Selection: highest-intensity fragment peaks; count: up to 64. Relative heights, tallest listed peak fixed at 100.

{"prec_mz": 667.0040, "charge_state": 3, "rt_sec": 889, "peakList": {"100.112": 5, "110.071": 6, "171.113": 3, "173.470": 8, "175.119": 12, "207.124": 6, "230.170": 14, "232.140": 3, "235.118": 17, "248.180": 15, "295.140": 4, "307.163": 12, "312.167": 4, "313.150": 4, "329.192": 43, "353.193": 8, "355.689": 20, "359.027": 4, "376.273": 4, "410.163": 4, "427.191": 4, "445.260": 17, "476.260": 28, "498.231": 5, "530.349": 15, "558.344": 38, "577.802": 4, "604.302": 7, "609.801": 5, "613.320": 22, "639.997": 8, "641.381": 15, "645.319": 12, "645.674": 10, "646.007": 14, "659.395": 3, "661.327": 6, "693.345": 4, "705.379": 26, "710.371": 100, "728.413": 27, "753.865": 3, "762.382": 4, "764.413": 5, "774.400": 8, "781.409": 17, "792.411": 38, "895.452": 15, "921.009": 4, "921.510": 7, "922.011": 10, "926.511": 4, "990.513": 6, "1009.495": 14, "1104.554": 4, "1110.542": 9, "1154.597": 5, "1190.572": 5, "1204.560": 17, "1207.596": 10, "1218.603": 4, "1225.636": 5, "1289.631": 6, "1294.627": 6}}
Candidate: (tmt)-TNIM(ox)SPTNNAPHFPGR
Estimated probability: 0.99
Competing matches: none found
Formula: C83[13C]4H136N25[15N]O26S
Monoisotopic mass: 1997.9944 Da
Precursor mass error: -2.1 ppm
Organism: Chaetomium thermophilum
Annotation:
710.37 y6
329.19 y3
558.34 b3
792.41 b5
476.26 y4
728.41 b5-CH4SO
705.38 b4
613.32 y5
355.69 y6(2+)
781.41 y7
445.26 b2
235.12 int(PH)
530.35 a3
895.45 y8
641.38 b4-CH4SO
1009.50 y9
646.01 precursor-CH4SO(3+) isotope
230.17 whole tag
307.16 y5(2+)
175.12 y1
645.67 precursor-CH4SO(3+)
1207.60 y11
1110.54 y10
774.40 b5-H2O
604.30 y11(2+)
990.51 b7
661.33 precursor-NH3(3+)
1289.63 b10
110.07 immonium H
1294.63 y12
207.12 int(PH-CO)
764.41 a5
498.23 int(PTNNA)
1154.60 b9-CH4SO
1225.64 b10-CH4SO
1190.57 y11-NH3
1104.55 b8
427.19 int(PTNN)
1218.60 b9
295.14 int(PTN-H2O)
762.38 b12(2+)
693.35 y6-NH3
313.15 int(PTN)
926.51 b7-CH4SO
312.17 y3-NH3
753.87 b12-NH3(2+)
232.14 y2

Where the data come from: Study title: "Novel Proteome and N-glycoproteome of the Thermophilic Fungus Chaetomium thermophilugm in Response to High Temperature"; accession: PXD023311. The analysed material came from Thermochaetoides thermophila. Experimental condition: strain: CGMCC 3.17990; material: mycelium; medium: CCM medium; time: 3 days growth; temperature: 30, 50 and 55 °C mixed in one TMT set; fraction: 18. Cleaved with trypsin. Measured on Q Exactive Plus (HCD).